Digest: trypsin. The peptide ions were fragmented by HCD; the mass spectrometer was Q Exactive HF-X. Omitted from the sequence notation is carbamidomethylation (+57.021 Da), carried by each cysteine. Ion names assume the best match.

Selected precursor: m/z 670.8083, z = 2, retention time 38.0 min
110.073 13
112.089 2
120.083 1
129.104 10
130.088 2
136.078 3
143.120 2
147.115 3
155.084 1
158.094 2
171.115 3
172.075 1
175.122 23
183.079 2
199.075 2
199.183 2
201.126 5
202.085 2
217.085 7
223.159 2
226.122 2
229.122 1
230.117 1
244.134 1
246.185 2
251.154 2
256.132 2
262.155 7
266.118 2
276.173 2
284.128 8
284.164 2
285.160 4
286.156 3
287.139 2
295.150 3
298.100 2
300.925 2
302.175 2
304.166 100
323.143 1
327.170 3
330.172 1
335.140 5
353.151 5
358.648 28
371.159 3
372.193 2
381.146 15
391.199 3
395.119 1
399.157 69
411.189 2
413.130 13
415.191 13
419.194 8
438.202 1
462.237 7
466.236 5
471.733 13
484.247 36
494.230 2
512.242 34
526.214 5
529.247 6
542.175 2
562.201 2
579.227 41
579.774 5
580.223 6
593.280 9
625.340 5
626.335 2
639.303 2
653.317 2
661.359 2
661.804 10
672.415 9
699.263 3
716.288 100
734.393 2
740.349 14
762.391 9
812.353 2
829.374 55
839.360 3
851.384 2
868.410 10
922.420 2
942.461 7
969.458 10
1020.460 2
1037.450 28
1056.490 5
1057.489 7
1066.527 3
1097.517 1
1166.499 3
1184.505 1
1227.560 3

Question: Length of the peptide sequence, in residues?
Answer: Residues: 11.

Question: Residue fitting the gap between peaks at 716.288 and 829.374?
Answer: Taking the difference yields 113.086, in agreement with leucine or isoleucine (L/I), residue mass 113.084.

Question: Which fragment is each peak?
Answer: 175.12 y1 +R | 304.17 y2 +E | 419.19 y3 +D | 579.23 y4 +C | 716.29 y5 +H | 358.65 y5^2 | 829.37 y6 +I | 415.19 y6^2 | 942.46 y7 +I | 471.73 y7^2 | 1057.49 y8 +D | 529.25 y8^2 | 579.77 y9^2 +T | 183.08 b2 +(pyro)-QA | 284.13 b3 +T | 399.16 b4 +D | 512.24 b5 +I | 762.39 b7 +IH | 922.42 b8 +C | 1037.45 b9 +D | 1166.50 b10 +E | 158.09 y1-17 | 286.16 y2-18 | 287.14 y2-17 | 562.20 y4-17 | 699.26 y5-17 | 812.35 y6-17 | 266.12 b3-18 | 381.15 b4-18 | 494.23 b5-18 | 155.08 a2 | 256.13 a3 | 371.16 a4 | 484.25 a5 | 734.39 a7 | 661.80 parent-18^2 | 199.08 internal TD-18 | 201.13 internal DI-28 | 217.09 internal TD | 223.16 internal IH-28 | 229.12 internal DI | 251.15 internal IH | 298.10 internal HC | 330.17 internal TDI | 411.19 internal IHC | 413.13 internal HCD | 526.21 internal IHCD | 542.18 internal HCDE | 110.07 imm H | 112.09 imm R-17

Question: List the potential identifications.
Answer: (pyro)-QATDIIHCDER
Estimated probability: 0.99

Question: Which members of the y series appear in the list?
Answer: y1, y2, y3, y4, y5, y6, y7, y8 and y9.

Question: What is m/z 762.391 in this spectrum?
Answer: mz=762.391; ion=b7; description=the first 7 residues (QATDIIH), charge 1+

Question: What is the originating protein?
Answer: 2-succinyl-5-enolpyruvyl-6-hydroxy-3-cyclohexene-1-carboxylate synthase (menD, A0A7Z8CZF7, Carnobacterium divergens), residues 329 to 339.